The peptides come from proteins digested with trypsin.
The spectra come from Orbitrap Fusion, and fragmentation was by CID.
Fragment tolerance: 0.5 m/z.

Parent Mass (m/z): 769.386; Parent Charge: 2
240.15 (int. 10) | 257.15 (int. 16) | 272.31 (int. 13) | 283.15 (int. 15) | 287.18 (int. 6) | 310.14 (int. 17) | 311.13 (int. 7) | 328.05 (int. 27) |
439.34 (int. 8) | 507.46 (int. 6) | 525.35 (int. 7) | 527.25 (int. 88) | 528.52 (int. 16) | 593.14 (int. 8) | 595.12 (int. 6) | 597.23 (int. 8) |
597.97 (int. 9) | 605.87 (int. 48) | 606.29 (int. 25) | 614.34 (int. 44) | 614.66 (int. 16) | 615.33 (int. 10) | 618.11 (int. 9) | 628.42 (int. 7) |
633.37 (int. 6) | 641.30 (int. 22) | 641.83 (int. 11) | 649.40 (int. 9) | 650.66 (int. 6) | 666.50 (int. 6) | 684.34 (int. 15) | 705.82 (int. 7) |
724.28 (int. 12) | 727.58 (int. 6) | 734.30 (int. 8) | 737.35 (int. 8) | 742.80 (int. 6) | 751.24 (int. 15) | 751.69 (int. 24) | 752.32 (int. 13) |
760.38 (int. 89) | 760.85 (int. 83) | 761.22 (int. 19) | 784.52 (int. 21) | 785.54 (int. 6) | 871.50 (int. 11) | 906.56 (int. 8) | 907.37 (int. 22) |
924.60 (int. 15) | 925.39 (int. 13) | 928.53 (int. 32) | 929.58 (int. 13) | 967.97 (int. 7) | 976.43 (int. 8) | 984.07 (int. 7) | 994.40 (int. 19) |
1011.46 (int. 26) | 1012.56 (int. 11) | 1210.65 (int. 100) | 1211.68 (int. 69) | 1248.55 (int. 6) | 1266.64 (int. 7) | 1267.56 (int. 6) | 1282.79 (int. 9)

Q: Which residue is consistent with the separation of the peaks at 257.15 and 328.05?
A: The observed gap, 70.90, agrees with the residue mass of alanine (A), 71.04.

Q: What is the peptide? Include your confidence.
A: QGAAPGQGSGLSPGTPR
Estimated confidence: 99%

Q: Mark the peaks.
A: y13 at 1210.65; prec-H2O 2+ at 760.38; y5 at 527.25; y13 isotope at 1211.68; y13 2+ at 605.87; y6 at 614.34; y10 at 928.53; b4 at 328.05; b12 at 1011.46; y14 2+ at 641.30; b11-NH3 at 907.37; y8 at 784.52; b12-NH3 at 994.40; b4-H2O at 310.14; b3 at 257.15; b11 at 924.60; y10 isotope at 929.58; y2 at 272.31; b12 isotope at 1012.56; y9 at 871.50; b3-NH3 at 240.15; b8-H2O at 649.40; y6-NH3 or y13-H2O 2+ at 597.23; b9-NH3 at 737.35; b11-H2O at 906.56; b7-NH3 at 593.14; b15 at 1266.64; y8 isotope at 785.54; b15 isotope at 1267.56; b15-H2O at 1248.55; y7 at 727.58

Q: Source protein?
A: Uncharacterized protein (AB1Y20_012922, A0AB34IJ79), residues 104 to 120.

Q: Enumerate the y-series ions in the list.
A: y2, y5, y6, y7, y8, y9, y10, y13 and y14.